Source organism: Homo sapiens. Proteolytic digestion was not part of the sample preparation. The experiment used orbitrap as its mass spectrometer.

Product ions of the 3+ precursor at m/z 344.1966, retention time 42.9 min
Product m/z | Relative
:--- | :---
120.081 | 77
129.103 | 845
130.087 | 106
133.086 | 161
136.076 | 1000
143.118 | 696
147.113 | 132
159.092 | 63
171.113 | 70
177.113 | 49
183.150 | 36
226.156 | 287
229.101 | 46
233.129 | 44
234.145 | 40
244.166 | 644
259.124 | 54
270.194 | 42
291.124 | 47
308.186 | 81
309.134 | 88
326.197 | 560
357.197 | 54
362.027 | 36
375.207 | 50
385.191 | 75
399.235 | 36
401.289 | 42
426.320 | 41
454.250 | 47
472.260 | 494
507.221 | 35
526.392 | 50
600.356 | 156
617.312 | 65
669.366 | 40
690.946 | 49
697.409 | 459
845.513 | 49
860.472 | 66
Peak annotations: 129.103 -> y1-H2O; 130.087 -> y1-NH3; 136.076 -> imm Y; 143.118 -> a2; 147.113 -> y1; 171.113 -> b2; 226.156 -> y2-H2O; 229.101 -> int. PM; 244.166 -> y2; 357.197 -> y3-H2O; 375.207 -> y3; 454.250 -> y4-H2O; 472.260 -> y4; 600.356 -> y5; 697.409 -> y6; 860.472 -> y7
Best candidate: GLYPKPMPK
Confidence in the match: secure, 99%
PTMs: none | Elemental formula: C49H79N11O11S | Calculated mass: 1029.5681 Da | Mass error: -0.1 ppm | Share of listed intensity explained: 73% | Bonds covered: 7 of 8 | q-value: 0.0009 | Source protein: tRNA-uridine aminocarboxypropyltransferase 2 (DTWD2, Q8NBA8) | Location: 273-281 | Neutral mass: 1029.568 Da | Order taken from the database: G1-L2